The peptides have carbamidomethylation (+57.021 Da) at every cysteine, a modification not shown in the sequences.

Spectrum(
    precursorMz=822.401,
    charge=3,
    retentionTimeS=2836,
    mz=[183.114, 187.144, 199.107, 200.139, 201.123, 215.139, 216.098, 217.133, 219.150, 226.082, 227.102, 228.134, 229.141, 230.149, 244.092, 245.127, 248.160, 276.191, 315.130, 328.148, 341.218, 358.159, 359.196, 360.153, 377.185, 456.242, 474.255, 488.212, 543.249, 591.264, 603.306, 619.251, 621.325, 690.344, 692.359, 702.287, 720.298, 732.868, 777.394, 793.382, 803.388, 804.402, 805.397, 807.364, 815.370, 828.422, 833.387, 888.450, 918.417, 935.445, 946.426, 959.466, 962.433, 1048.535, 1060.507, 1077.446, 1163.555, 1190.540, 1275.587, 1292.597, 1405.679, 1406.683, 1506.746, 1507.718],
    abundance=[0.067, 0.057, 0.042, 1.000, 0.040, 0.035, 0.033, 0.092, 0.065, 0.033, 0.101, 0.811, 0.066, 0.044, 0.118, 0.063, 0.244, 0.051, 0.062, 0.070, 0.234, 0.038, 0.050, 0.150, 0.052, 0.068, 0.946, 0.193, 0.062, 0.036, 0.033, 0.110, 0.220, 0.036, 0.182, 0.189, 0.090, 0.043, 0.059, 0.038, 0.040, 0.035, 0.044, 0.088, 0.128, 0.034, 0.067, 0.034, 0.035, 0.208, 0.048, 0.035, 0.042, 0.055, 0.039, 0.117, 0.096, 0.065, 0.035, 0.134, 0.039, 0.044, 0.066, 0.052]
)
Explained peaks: 187.144 -> internal TI-CO, 199.107 -> internal PE-CO, 200.139 -> a2, 215.139 -> internal TI, 216.098 -> internal DQ-CO, 217.133 -> internal PF-CO, 227.102 -> internal PE, 228.134 -> b2, 230.149 -> y2-H2O, 244.092 -> internal DQ, 245.127 -> internal PF, 248.160 -> y2, 315.130 -> internal NEA, 328.148 -> internal PET, 341.218 -> b3, 358.159 -> internal IED, 359.196 -> y3-H2O, 360.153 -> internal PFD, 456.242 -> y4-H2O, 474.255 -> y4, 488.212 -> internal PFDQ, 603.306 -> y5-H2O, 619.251 -> internal PFDQM, 621.325 -> y5, 692.359 -> y6, 720.298 -> internal PFDQMT, 803.388 -> y7-H2O, 828.422 -> b7, 918.417 -> y8-NH3, 935.445 -> y8, 959.466 -> b8, 1048.535 -> y9, 1060.507 -> b9, 1163.555 -> y10, 1275.587 -> y11-NH3, 1292.597 -> y11, 1405.679 -> y12, 1406.683 -> y12 iso1, 1506.746 -> y13
Candidate peptides: {"NIIPFDQMTIEDLNEAFPETK": "almost certain"}
Modified residues: none
Elemental formula: C110H169N25O37S
Monoisotopic mass: 2464.1832 Da
Bond coverage: 13 of 20
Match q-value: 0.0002
Observed mass: 2464.181 Da
Residues whose order the peaks leave open: N1-I2, P4-Q7, N14-E15, P18-E19, T20-K21

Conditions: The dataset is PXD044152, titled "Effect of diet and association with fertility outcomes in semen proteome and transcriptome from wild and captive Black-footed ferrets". Sample source (organism): Mustela nigripes. Sample details: material: semen (pooled by diet group); method: C18 nanoLC 60 min, Orbitrap Exploris 480, data-dependent acquisition. The digest was prepared with trypsin.